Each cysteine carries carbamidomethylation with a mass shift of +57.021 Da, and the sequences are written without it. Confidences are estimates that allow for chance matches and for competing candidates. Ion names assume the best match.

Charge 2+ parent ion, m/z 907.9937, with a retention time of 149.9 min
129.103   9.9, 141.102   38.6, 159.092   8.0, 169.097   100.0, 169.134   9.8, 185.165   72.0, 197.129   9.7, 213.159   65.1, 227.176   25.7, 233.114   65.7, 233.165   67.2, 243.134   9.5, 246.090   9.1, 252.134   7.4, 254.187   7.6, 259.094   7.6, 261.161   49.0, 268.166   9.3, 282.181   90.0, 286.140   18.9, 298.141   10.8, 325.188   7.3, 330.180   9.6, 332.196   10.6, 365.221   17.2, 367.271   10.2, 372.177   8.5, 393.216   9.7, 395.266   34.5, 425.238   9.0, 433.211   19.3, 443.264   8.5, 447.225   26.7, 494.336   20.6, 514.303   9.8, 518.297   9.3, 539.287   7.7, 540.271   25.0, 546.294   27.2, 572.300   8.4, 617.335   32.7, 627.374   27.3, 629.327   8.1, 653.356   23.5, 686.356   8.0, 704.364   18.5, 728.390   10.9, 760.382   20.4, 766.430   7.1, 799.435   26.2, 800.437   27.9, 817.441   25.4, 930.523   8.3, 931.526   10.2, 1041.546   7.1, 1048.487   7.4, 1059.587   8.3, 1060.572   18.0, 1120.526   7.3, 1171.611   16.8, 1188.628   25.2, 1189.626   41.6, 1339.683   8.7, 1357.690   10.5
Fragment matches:
233.114  y2
627.374  y6
261.161  b2
332.196  b3
447.225  b4
546.294  b5
617.335  b6
704.364  b7
817.441  b8
930.523  b9
1059.587  b10
1188.628  b11
686.356  b7-H2O
799.435  b8-H2O
1041.546  b10-H2O
233.165  a2
518.297  a5
282.181  int PAL
286.140  int ADV
298.141  int EPA
372.177  int LEE
395.266  int PALL
494.336  int PALLV
Candidates, best first:
1. FIADVASILEEPALLVD [0.99]
Modified residues: none; Monoisotopic mass: 1813.9713 Da; Precursor mass error: +0.8 ppm; Intensity explained: 46%; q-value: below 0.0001; Stretches of unproven order: F1-I2, P12-L15, V16-D17

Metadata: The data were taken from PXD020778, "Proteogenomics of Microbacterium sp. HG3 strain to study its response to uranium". The sample material stems from Microbacterium sp. The sample: strain: HG3. Proteolytic enzyme: trypsin. The instrument was Q Exactive HF.